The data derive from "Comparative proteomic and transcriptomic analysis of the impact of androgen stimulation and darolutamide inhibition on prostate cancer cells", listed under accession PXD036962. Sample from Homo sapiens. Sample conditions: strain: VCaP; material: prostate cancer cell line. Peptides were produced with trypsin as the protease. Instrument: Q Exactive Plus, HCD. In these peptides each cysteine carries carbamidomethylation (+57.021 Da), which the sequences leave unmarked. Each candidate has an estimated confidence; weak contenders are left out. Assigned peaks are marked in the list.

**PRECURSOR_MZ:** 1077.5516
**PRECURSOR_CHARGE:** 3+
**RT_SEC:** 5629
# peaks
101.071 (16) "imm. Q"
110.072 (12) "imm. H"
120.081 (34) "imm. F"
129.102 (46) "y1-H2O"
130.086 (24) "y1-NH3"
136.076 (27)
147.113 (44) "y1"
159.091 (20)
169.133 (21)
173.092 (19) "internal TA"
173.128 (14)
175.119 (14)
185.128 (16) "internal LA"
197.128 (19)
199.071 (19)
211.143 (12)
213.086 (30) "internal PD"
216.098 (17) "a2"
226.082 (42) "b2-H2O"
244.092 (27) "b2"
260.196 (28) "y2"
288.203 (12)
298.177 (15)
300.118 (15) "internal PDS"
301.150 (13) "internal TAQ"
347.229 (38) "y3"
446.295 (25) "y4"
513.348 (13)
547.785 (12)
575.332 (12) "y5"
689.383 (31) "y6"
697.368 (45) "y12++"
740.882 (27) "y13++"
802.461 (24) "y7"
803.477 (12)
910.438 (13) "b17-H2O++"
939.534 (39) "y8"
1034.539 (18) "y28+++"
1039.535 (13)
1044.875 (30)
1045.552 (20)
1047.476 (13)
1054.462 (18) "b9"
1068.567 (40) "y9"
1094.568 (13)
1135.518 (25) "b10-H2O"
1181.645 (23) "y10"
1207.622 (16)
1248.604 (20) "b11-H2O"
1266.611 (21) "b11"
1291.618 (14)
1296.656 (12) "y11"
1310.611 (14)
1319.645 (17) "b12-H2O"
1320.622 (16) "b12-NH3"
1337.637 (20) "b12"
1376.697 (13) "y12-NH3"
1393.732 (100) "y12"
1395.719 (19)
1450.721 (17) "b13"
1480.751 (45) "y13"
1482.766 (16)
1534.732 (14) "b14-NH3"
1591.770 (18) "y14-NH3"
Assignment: ENPDSFLNHVLALTAQSPDIEHLNEVSLK (0.99)
Elemental formula: C142H224N38O48; Explained intensity: 74%; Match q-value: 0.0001; Protein match: Nesprin-2 (SYNE2, Q8WXH0); Residues: 5529-5557; Organism: Homo sapiens; Observed mass: 3229.633 Da; Order not fixed by the main ion series: P3-H9, V10-L11, T14-Q16